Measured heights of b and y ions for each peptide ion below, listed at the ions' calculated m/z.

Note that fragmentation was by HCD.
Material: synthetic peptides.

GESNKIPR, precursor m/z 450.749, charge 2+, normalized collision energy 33
175.119|33.0% = y1;187.071|45.0% = b2;257.179|4.0% = y4²⁺;272.172|100.0% = y2;274.103|9.0% = b3;
314.200|10.0% = y5²⁺;357.716|27.0% = y6²⁺;385.256|60.0% = y3;422.238|5.0% = y7²⁺;513.351|49.0% = y4;
627.394|29.0% = y5;629.325|7.0% = b6;714.426|71.0% = y6

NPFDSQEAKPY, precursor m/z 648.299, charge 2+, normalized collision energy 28
182.081|1.0% = y1;212.103|7.0% = b2;279.134|100.0% = y2;359.171|11.0% = b3;407.229|11.0% = y3;
411.703|1.0% = y7²⁺;474.198|7.0% = b4;478.266|7.0% = y4;542.751|2.0% = y9²⁺;557.762|2.0% = b10²⁺;
561.230|3.0% = b5;591.277|31.0% = y10²⁺;607.309|7.0% = y5;689.289|3.0% = b6;735.367|3.0% = y6;
818.332|7.0% = b7;822.399|10.0% = y7;889.369|10.0% = b8;937.426|16.0% = y8;1017.464|7.0% = b9;
1084.495|9.0% = y9

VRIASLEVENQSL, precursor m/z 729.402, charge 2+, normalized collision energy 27
132.102|15.0% = y1;219.134|54.0% = y2;256.177|9.0% = b2;347.193|18.0% = y3;369.261|6.0% = b3;
385.232|8.0% = b7²⁺;434.766|12.0% = b8²⁺;440.298|26.0% = b4;461.235|16.0% = y4;499.287|15.0% = b9²⁺;
527.330|13.0% = b5;556.309|26.0% = b10²⁺;590.278|10.0% = y5;620.338|76.0% = b11²⁺;640.414|40.0% = b6;
663.854|44.0% = b12²⁺;689.346|8.0% = y6;769.457|90.0% = b7;818.389|3.0% = y7;868.525|99.0% = b8;
931.473|1.0% = y8;997.568|100.0% = b9;1018.505|2.0% = y9;1111.611|46.0% = b10;1239.669|36.0% = b11;
1326.701|3.0% = b12

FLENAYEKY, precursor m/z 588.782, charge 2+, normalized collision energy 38
182.081|25.0% = y1;261.160|52.0% = b2;310.176|100.0% = y2;390.202|5.0% = b3;439.219|31.0% = y3;
575.282|6.0% = b5;602.282|25.0% = y4;673.319|14.0% = y5;787.362|20.0% = y6;916.405|28.0% = y7;
1029.489|13.0% = y8

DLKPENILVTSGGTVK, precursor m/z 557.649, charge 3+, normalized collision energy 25
147.113|2.0% = y1;229.118|4.0% = b2;325.179|6.0% = y7²⁺;349.179|5.0% = b6²⁺;357.213|2.0% = b3;
374.714|7.0% = y8²⁺;404.250|2.0% = y4;405.721|22.0% = b7²⁺;431.256|4.0% = y9²⁺;461.272|16.0% = y5;
462.263|23.0% = b8²⁺;511.798|6.0% = b9²⁺;548.304|31.0% = y6;562.322|6.0% = b10²⁺;583.309|2.0% = b5;
649.352|100.0% = y7;697.352|49.0% = b6;721.914|9.0% = y14²⁺;748.420|98.0% = y8;810.436|84.0% = b7;
861.504|20.0% = y9;923.520|26.0% = b8;1022.588|3.0% = b9

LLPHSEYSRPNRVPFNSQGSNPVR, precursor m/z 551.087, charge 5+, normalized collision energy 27
175.119|13.3% = y1;186.124|20.0% = y3²⁺;227.175|46.7% = b2;371.240|73.3% = y3;485.283|26.7% = y4;
572.315|6.7% = y5;629.337|33.3% = y6;636.667|13.3% = b16³⁺;665.678|13.3% = b17³⁺;692.356|6.7% = y18³⁺;
727.371|20.0% = b19³⁺;735.370|6.7% = y19³⁺;756.382|13.3% = b20³⁺;764.381|100.0% = y20³⁺;810.067|26.7% = y21³⁺

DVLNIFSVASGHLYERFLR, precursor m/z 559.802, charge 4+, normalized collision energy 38
175.119|34.0% = y1;215.103|42.0% = b2;288.203|2.0% = y2;328.187|6.0% = b3;426.563|3.0% = y10³⁺;
435.271|2.0% = y3;442.230|9.0% = b4;498.785|4.0% = y7²⁺;567.314|8.0% = y8²⁺;591.373|4.0% = y4;
595.825|17.0% = y9²⁺;639.341|34.0% = y10²⁺;674.860|81.0% = y11²⁺;724.394|36.0% = y12²⁺;758.893|3.0% = b14²⁺;
767.910|100.0% = y13²⁺;841.444|93.0% = y14²⁺;883.478|3.0% = y6;897.986|16.0% = y15²⁺

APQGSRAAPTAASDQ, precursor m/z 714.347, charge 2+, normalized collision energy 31
147.076|100.0% = y1;169.097|11.0% = b2;262.103|75.0% = y2;297.156|6.0% = b3;349.135|36.0% = y3;
354.177|3.0% = b4;370.196|3.0% = b8²⁺;418.722|4.0% = b9²⁺;420.173|23.0% = y4;469.246|31.0% = b10²⁺;
491.210|7.0% = y5;504.765|61.0% = b11²⁺;540.283|30.0% = b12²⁺;583.799|9.0% = b13²⁺;592.257|2.0% = y6;
597.310|11.0% = b6;630.302|2.0% = y13²⁺;641.313|25.0% = b14²⁺;668.347|20.0% = b7;678.829|15.0% = y14²⁺;
689.310|39.0% = y7;739.385|87.0% = b8;760.347|4.0% = y8;836.437|4.0% = b9;937.485|27.0% = b10;
987.485|3.0% = y10;1008.522|50.0% = b11;1074.517|4.0% = y11;1079.559|70.0% = b12;1131.539|21.0% = y12;
1166.591|42.0% = b13;1259.597|12.0% = y13;1281.618|44.0% = b14